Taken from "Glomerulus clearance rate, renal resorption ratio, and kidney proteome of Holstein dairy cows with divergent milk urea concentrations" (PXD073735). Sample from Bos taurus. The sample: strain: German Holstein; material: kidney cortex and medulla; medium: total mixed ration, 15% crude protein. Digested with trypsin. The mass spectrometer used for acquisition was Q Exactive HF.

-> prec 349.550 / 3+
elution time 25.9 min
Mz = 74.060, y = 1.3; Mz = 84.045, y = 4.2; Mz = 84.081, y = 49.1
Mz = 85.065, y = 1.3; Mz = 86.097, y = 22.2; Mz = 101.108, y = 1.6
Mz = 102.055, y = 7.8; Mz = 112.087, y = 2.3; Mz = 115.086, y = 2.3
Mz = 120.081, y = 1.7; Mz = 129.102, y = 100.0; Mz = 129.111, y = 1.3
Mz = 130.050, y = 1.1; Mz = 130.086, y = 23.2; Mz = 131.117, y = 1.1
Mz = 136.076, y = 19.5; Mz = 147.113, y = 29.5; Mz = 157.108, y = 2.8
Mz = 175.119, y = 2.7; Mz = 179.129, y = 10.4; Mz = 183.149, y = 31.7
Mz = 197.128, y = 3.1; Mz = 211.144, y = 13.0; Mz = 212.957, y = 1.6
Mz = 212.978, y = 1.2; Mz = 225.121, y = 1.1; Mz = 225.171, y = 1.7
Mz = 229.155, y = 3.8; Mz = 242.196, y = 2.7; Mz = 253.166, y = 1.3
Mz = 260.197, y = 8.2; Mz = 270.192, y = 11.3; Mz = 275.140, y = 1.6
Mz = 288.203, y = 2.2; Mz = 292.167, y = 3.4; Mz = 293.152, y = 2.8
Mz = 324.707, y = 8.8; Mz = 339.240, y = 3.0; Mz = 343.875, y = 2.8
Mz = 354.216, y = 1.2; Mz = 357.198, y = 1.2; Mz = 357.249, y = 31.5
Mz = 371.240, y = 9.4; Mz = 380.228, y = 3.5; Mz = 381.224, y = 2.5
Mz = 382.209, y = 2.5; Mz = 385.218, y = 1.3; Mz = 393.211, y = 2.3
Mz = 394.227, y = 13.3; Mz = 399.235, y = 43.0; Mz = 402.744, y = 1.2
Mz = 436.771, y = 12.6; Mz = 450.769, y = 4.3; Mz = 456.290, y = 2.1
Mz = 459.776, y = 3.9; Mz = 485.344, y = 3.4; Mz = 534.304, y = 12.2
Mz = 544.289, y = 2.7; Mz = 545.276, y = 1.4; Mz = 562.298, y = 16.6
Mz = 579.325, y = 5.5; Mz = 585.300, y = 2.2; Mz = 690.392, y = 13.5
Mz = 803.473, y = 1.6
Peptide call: RLEYKPIK
Posterior probability: 99%
Formula: C49H83N13O12 | Matched intensity: 88% | Cleavages seen: 6 of 7 | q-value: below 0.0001 | Neutral mass: 1045.628 Da | Residues whose order the peaks leave open: R1-L2
Explained peaks:
- y1++, 74.060
- imm E-H2O, 84.045
- imm K-NH3, 84.081
- imm L/I, 86.097
- imm K, 101.108
- imm E, 102.055
- imm R-NH3, 112.087
- y1-H2O, 129.102
- a1, 129.111
- y1-NH3, 130.086
- imm Y, 136.076
- y1, 147.113
- y3++, 179.129
- int. PI-CO, 183.149
- int. PI, 211.144
- a2, 242.196
- b2-NH3, 253.166
- y2, 260.197
- b2, 270.192
- int. YK, 292.167
- y5++, 324.707
- y3-H2O, 339.240
- precursor-NH3+++, 343.875
- y3, 357.249
- a3, 371.240
- b3-H2O, 381.224
- b3-NH3, 382.209
- b6-H2O++, 385.218
- b6++, 394.227
- b3, 399.235
- b7++, 450.769
- y4, 485.344
- a4, 534.304
- b4-H2O, 544.289
- b4-NH3, 545.276
- b4, 562.298
- b5, 690.392